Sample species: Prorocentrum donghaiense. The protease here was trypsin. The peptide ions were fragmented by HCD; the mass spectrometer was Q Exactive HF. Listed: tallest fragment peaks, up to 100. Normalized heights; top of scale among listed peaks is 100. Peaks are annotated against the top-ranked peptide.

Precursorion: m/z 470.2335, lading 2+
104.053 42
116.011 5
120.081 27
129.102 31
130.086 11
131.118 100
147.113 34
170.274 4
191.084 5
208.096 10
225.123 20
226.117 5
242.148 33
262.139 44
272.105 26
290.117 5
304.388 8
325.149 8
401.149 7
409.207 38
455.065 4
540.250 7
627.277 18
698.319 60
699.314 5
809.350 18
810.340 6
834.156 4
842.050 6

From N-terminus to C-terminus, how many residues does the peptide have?
The peptide is 8 residues long.

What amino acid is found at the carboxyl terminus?
Lysine [K].

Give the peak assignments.
y_1: 147.113
y_2: 262.139
y_3: 409.207
y_4: 540.250
y_5: 627.277
y_6: 698.319
b_2: 242.148
y_1-H2O: 129.102
y_1-NH3: 130.086
y_7-NH3: 809.350
b_2-NH3: 225.123
int ASM-H2O: 272.105
int ASM: 290.117
immonium M: 104.053
immonium F: 120.081

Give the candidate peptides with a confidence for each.
LQASMFDK (0.99)

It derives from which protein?
ATP synthase F1 complex delta/epsilon subunit N-terminal domain-containing protein (PCOR1329_LOCUS62946, A0ABN9W2Q0, Prorocentrum cordatum), residues 400 to 407.

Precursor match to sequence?
That is an error of -0.8 ppm, since the calculated m/z is 470.2339.

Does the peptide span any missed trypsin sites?
No, none.

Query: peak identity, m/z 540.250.
The identity of the m/z 540.250 peak is y_4: the last 4 residues (MFDK), charge 1+.